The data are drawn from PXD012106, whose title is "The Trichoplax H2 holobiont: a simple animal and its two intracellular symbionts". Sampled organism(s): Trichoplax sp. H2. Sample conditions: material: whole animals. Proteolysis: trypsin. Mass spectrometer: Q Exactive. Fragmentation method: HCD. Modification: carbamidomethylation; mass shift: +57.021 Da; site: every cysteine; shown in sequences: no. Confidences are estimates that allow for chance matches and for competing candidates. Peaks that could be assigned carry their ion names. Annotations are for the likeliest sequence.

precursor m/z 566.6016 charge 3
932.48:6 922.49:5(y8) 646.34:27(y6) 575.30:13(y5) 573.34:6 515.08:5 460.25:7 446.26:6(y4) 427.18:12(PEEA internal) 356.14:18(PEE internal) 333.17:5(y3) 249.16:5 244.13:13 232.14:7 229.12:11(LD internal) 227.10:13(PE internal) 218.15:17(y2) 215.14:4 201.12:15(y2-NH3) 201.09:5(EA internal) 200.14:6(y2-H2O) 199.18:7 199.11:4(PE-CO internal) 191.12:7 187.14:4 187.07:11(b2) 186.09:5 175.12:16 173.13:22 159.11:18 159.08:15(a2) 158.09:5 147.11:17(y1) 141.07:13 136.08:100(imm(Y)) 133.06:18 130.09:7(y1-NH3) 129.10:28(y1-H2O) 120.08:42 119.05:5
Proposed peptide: DAYPEEAYIAELDAK [99%]
Formula: C76H112N16O28 | Mass error: -0.1 ppm | Backbone bonds with an ion: 8 of 14 | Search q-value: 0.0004 | Source protein: ATP-citrate synthase (TRIADDRAFT_22398, B3RQH9) | Protein positions: 243-257 | Neutral mass: 1696.783 Da | Residues whose order the peaks leave open: D1-A2, Y3-A7, Y8-I9